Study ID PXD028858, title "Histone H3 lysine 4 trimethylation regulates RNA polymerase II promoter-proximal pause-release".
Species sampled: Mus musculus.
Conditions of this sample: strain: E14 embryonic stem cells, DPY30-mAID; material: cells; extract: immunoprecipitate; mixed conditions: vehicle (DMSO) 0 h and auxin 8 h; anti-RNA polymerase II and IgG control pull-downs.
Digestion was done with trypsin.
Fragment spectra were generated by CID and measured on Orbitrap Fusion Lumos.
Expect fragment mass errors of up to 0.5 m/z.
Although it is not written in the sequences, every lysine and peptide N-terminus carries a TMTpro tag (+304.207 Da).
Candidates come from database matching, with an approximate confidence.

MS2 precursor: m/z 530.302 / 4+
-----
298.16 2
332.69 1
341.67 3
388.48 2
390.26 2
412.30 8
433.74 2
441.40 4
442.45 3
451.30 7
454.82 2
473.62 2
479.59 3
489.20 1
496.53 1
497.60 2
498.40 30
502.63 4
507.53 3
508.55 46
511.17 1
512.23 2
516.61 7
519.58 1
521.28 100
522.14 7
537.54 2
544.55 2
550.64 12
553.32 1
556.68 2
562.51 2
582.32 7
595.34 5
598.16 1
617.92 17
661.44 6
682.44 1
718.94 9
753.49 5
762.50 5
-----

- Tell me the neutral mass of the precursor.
  With 1.00728 as the proton mass, (m/z − 1.00728) × 4 = 2117.179 Da.

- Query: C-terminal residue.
  K (lysine).

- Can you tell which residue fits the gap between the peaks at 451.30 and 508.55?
  The gap is 57.25, which matches glycine (G), residue mass 57.02.

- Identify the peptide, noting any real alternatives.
  #1 EEKPAASDSSGK | almost certain

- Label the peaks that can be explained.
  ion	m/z
y2	508.55
b3²⁺	498.40
b6²⁺	617.92
b8²⁺	718.94
y1	451.30
b7²⁺	661.44
b9²⁺	762.50
y3	595.34